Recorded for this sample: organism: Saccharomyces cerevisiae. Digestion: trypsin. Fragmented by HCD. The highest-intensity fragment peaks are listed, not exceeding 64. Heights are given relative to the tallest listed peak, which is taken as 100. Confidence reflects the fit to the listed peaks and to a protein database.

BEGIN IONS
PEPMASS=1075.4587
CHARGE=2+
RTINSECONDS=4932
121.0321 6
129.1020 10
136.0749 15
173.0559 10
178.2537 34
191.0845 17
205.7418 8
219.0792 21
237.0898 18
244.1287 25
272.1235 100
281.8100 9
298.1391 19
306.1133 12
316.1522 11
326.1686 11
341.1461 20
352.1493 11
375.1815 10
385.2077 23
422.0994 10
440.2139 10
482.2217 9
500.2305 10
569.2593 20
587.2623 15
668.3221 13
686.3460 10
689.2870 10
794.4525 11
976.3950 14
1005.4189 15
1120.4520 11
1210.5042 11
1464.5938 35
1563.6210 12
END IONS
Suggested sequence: DGVLDSVTDQDSKDSTYSMS
Estimated confidence: probable, 90%
Not ruled out: n/a
PTMs: none
Chemical formula: C86H136N22O40S
Calculated mass: 2148.9005 Da
Explained intensity: 69%
Backbone bonds with an ion: 9 of 19
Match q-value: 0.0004
Measured neutral mass: 2148.903 Da
Cleavage: one end was not made by the enzyme
Residues the ladder does not order: D1-G2, T8-Q10, S12-S18, M19-S20
Explained peaks: 237.0898 is y2, 1005.4189 is y9, 1120.4520 is y10, 1464.5938 is y13, 1563.6210 is y14, 173.0559 is b2, 272.1235 is b3, 385.2077 is b4, 500.2305 is b5, 587.2623 is b6, 686.3460 is b7, 219.0792 is y2-H2O, 306.1133 is y3-H2O, 482.2217 is b5-H2O, 569.2593 is b6-H2O, 668.3221 is b7-H2O, 244.1287 is a3, 298.1391 is int. LDS-H2O, 316.1522 is int. LDS, 352.1493 is int. STY, 136.0749 is imm. Y